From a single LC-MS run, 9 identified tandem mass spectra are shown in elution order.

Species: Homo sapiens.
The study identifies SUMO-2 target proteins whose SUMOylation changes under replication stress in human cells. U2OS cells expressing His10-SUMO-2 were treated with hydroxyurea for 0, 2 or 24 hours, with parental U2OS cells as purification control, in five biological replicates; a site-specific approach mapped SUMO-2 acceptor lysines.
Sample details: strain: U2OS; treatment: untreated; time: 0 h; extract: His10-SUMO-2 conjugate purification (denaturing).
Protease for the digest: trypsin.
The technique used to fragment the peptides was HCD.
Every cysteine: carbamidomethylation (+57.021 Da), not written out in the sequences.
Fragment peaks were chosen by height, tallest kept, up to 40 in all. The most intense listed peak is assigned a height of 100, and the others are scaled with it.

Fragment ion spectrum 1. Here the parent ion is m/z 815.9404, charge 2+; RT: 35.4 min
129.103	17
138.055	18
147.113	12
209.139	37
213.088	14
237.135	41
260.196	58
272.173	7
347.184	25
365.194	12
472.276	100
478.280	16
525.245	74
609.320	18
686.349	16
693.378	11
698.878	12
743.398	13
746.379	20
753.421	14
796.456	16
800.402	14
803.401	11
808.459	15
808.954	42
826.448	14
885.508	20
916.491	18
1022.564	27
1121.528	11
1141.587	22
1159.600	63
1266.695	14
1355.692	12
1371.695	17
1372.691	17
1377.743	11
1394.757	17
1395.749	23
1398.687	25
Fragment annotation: 147.113 y1 | 260.196 y2 | 472.276 y4 | 885.508 y8 | 1022.564 y9 | 1266.695 y11 | 1394.757 y12 | 237.135 b2 | 365.194 b3 | 478.280 b4 | 609.320 b5 | 746.379 b6 | 803.401 b7 | 916.491 b8 | 1159.600 b10 | 1371.695 b12 | 686.349 b12^2 | 129.103 y1-H2O | 1377.743 y12-NH3 | 347.184 b3-H2O | 1141.587 b10-H2O | 209.139 a2 | 213.088 internal DP | 1372.691 b12 13C | 1395.749 y12 13C
Likeliest peptide: HVQLMHGIKDPDLK
Chance of being right: 99%
Other candidates: -
Bonds covered: 10 of 13
Taxon: Homo sapiens
Observed mass: 1629.866 Da

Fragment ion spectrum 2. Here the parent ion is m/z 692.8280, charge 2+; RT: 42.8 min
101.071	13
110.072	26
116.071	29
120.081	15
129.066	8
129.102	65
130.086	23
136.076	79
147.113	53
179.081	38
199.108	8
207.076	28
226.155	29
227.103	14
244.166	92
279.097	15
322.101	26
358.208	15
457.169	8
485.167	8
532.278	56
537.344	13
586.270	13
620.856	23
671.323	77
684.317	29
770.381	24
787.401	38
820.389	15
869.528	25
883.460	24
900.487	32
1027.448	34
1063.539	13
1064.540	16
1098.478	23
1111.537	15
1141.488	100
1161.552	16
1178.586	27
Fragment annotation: 147.113 y1 | 244.166 y2 | 358.208 y3 | 787.401 y7 | 900.487 y8 | 1063.539 y9 | 532.278 y9^2 | 1178.586 y10 | 207.076 b1 | 322.101 b2 | 485.167 b3 | 1027.448 b8 | 1141.488 b9 | 129.102 y1-H2O | 130.086 y1-NH3 | 226.155 y2-H2O | 770.381 y7-NH3 | 883.460 y8-NH3 | 1161.552 y10-NH3 | 179.081 a1 | 457.169 a3 | 684.317 p-NH3^2 | 279.097 internal DY | 136.076 immonium Y | 1064.540 y9 13C
Likeliest peptide: [Carbamyl]-YDYISRGENPK
Chance of being right: 99%
Other candidates: -
Bonds covered: 7 of 10
Taxon: Homo sapiens
Observed mass: 1383.641 Da

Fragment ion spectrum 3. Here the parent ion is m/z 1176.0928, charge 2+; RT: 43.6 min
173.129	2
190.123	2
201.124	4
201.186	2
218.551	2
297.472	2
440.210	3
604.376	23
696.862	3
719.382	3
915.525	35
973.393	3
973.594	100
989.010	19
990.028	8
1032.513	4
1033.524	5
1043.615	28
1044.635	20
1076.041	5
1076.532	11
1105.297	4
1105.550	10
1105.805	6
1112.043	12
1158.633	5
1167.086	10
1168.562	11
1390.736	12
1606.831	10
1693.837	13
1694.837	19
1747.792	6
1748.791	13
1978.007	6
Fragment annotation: 604.376 y5 | 915.525 y8 | 1043.615 y9 | 1158.633 y10 | 1390.736 y12 | 1606.831 y14 | 1693.837 y15 | 989.010 y18^2 | 1032.513 y19^2 | 1076.041 y20^2 | 201.124 b2 | 1747.792 b17 | 173.129 a2 | 1167.086 p-H2O^2 | 1694.837 y15 13C
Likeliest peptide: SISSPSVSSETMDKPVDLSTRK
Chance of being right: 90%
Other candidates: -
Bonds covered: 10 of 21
Taxon: Homo sapiens
Observed mass: 2350.171 Da

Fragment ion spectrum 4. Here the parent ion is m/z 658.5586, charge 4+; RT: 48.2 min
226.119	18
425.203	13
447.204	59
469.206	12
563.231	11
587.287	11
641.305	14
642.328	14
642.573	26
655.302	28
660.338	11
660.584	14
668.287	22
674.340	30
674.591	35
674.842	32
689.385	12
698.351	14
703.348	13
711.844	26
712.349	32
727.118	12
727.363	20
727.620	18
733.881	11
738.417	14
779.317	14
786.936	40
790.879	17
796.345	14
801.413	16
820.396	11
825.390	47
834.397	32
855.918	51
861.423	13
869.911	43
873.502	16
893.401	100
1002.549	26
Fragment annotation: 425.203 y3 | 668.287 y5 | 796.345 y6 | 893.401 y7 | 447.204 y7^2 | 655.302 b11^2 | 711.844 b12^2 | 790.879 b14^2 | 834.397 b15^2 | 869.911 b16^2 | 779.317 y6-NH3 | 825.390 b15-H2O^2 | 226.119 internal PQ | 469.206 internal PQQD | 712.349 b12^2 13C
Likeliest peptide: EDMRSSFRSNVLTGSAPQQDYDK
Chance of being right: 90%
Other candidates: -
Bonds covered: 8 of 22
Taxon: Homo sapiens
Observed mass: 2630.205 Da

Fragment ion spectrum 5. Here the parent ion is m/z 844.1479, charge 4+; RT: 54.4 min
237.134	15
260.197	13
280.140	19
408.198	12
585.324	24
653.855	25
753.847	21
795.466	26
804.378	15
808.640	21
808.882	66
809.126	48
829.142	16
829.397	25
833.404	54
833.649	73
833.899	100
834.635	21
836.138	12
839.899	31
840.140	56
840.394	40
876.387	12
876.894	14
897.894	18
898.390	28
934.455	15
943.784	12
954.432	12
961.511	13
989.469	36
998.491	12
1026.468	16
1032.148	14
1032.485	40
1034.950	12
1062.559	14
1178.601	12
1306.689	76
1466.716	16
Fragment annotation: 260.197 y2 | 961.511 y8 | 1062.559 y9 | 1306.689 y11 | 653.855 y11^2 | 1466.716 y12 | 934.455 y15^2 | 998.491 y16^2 | 943.784 y23^3 | 989.469 y24^3 | 1032.148 y25^3 | 280.140 b2 | 408.198 b3 | 753.847 b12^2 | 897.894 b14^2 | 954.432 b15^2 | 839.899 p-NH3^4 | 898.390 b14^2 13C | 1032.485 y25^3 13C
Likeliest peptide: [Carbamyl]-VHQHQDRGETFQCQLCPFTSSRHFSLK
Chance of being right: 90%
Other candidates: -
Bonds covered: 11 of 26
Taxon: Homo sapiens
Observed mass: 3372.562 Da

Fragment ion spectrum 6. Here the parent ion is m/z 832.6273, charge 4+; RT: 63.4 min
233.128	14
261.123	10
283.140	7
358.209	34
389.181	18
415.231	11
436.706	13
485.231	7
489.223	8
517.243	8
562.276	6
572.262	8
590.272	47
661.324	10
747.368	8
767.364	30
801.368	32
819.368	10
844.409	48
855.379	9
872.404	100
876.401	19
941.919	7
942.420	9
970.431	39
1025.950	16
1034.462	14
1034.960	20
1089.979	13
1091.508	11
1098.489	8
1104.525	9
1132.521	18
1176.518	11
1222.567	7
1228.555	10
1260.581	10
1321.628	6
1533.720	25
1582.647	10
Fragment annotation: 358.209 y3 | 747.368 y6 | 1222.567 y10 | 1321.628 y11 | 661.324 y11^2 | 1533.720 y13 | 767.364 y13^2 | 876.401 y15^2 | 941.919 y16^2 | 970.431 y17^2 | 1034.462 y18^2 | 1098.489 y19^2 | 1228.555 y21^2 | 819.368 y21^3 | 489.223 b4 | 590.272 b5 | 801.368 b7 | 872.404 b8 | 436.706 b8^2 | 485.231 b9^2 | 1132.521 b10 | 1260.581 b11 | 1025.950 y18-NH3^2 | 1089.979 y19-NH3^2 | 572.262 b5-H2O | 855.379 b8-NH3 | 562.276 a5 | 844.409 a8 | 1104.525 a10 | 233.128 internal PY-CO | 261.123 internal PY | 283.140 internal PNA | 389.181 internal PYQ | 517.243 internal PYQQ | 942.420 y16^2 13C | 1034.960 y18^2 13C
Likeliest peptide: RNSMTPNAPYQQGMSMPDVMGRMPYEPNK
Chance of being right: 99%
Other candidates: -
Bonds covered: 15 of 28
Taxon: Homo sapiens
Observed mass: 3326.480 Da

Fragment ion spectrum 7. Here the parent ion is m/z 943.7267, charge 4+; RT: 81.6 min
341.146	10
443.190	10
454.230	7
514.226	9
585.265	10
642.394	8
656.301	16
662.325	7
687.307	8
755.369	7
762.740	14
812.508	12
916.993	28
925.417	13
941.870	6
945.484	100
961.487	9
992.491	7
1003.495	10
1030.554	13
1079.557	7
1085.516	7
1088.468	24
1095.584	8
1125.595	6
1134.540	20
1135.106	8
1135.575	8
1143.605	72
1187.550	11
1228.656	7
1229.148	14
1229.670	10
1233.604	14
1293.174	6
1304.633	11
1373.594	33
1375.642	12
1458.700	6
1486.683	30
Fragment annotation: 642.394 y5 | 812.508 y7 | 916.993 y15^2 | 1030.554 y17^2 | 1143.605 y19^2 | 762.740 y19^3 | 1228.656 y21^2 | 1293.174 y22^2 | 925.417 b8 | 1088.468 b9 | 1187.550 b10 | 1373.594 b12 | 687.307 b12^2 | 1486.683 b13 | 1135.106 y19-NH3^2 | 585.265 b10-H2O^2 | 341.146 internal PEN | 454.230 internal LPEN | 1229.148 y21^2 13C
Likeliest peptide: FEAHPN[Deamidated]DLYVEGLPENIPFRSPSWYGIPRLEK
Chance of being right: 90%
Other candidates: -
Bonds covered: 10 of 31
Taxon: Homo sapiens
Observed mass: 3770.878 Da

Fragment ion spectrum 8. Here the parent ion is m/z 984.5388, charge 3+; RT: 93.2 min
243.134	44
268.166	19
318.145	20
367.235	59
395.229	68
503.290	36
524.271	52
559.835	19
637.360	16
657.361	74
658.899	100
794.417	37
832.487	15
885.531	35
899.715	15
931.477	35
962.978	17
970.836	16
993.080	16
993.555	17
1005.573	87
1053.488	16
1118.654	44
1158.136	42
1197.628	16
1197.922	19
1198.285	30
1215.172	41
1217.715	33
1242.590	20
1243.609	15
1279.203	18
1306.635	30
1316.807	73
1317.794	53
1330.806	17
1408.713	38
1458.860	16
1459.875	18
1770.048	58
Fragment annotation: 1005.573 y8 | 503.290 y8^2 | 1118.654 y9 | 559.835 y9^2 | 1217.715 y10 | 1330.806 y11 | 1458.860 y12 | 1770.048 y15 | 885.531 y15^2 | 993.080 y17^2 | 1158.136 y20^2 | 1279.203 y22^2 | 395.229 b4 | 524.271 b5 | 637.360 b6 | 367.235 a4 | 1459.875 y12 13C
Likeliest peptide: [Gln->pyro-Glu]-QAVIELSNESQPTLQLVLPTYVRLEK
Chance of being right: 90%
Other candidates: -
Bonds covered: 10 of 25
Taxon: Homo sapiens
Observed mass: 2950.595 Da

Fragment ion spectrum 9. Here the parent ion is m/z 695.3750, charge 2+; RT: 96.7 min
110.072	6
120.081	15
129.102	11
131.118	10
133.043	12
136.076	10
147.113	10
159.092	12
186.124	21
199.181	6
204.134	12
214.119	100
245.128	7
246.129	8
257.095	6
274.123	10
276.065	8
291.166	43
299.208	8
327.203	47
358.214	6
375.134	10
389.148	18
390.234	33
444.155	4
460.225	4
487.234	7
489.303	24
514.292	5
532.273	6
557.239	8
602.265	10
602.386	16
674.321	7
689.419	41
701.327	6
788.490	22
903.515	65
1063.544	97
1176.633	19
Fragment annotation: 147.113 y1 | 204.134 y2 | 291.166 y3 | 390.234 y4 | 489.303 y5 | 602.386 y6 | 689.419 y7 | 788.490 y8 | 903.515 y9 | 1063.544 y10 | 532.273 y10^2 | 1176.633 y11 | 214.119 b2 | 327.203 b3 | 487.234 b4 | 602.265 b5 | 701.327 b6 | 129.102 y1-H2O | 186.124 a2 | 299.208 a3 | 246.129 internal LC-CO | 274.123 internal LC | 276.065 internal CD | 375.134 internal CDV | 389.148 internal LCD | 133.043 immonium C(cam)
Likeliest peptide: [Carbamyl]-GILCDVSIVVSGK
Chance of being right: 99%
Other candidates: -
Bonds covered: 11 of 12
Taxon: Homo sapiens
Observed mass: 1388.735 Da